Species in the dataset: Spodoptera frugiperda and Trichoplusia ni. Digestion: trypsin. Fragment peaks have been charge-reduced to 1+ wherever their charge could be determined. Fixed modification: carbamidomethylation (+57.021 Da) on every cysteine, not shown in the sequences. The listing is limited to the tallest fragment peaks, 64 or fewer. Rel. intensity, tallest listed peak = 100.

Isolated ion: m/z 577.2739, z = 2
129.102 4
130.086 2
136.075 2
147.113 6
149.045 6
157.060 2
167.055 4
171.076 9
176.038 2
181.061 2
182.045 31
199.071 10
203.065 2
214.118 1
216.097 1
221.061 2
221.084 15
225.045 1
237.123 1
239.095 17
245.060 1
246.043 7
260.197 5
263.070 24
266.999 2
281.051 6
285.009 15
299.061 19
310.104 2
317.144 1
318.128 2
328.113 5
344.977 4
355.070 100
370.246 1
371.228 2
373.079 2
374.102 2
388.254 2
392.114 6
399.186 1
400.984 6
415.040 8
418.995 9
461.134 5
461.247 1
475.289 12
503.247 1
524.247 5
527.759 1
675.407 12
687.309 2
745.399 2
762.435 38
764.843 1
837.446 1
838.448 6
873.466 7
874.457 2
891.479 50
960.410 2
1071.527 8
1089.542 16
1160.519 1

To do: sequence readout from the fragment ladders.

Given a precursor m/z of 577.2739 and a charge of 2+, the neutral mass equals 1152.533 Da.

y-ion ladder, read starting at the C-terminus, from H2O plus a proton (19.018):
y1 147.113: +128.095 = K
y2 260.197: +113.084 = L/I
y3 388.254: +128.057 = Q
y4 475.289: +87.035 = S
y6 675.407: +200.118 = possibly L/I + S, or T + V (order not shown)
y7 762.435: +87.028 = S
y8 891.479: +129.044 = E
Gap between the last y ion and the whole peptide (MH+): 262.06 = possibly D + M(+15.99), or M + M (order not shown)

Stepping through the b ions from the N-terminus, beginning from a proton (1.007):
b2 263.070: +262.063 = possibly D + M(+15.99), or M + M (order not shown)
b3 392.114: +129.044 = E

Sequence with mass gaps: {262.063}ES{200.118}SQLK. L is written for L/I.

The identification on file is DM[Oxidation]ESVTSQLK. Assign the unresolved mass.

262.063 = DM[Oxidation] (calculated 262.062)
200.118 = VT (calculated 200.116)
The whole peptide comes to 1152.533 Da, against 1152.533 measured.

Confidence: very strong
Peak identities: 891.479 (y8) | 762.435 (y7) | 263.070 (b2) | 675.407 (y6) | 475.289 (y4) | 199.071 (b2-64) | 873.466 (y8-18) | 392.114 (b3) | 147.113 (y1) | 260.197 (y2) | 328.113 (b3-64) | 461.134 (b4-18) | 129.102 (y1-18) | 130.086 (y1-17) | 874.457 (y8-17) | 374.102 (b3-18) | 371.228 (y3-17) | 388.254 (y3) | 317.144 (int. TSQ) | 245.060 (b2-18) | 370.246 (y3-18)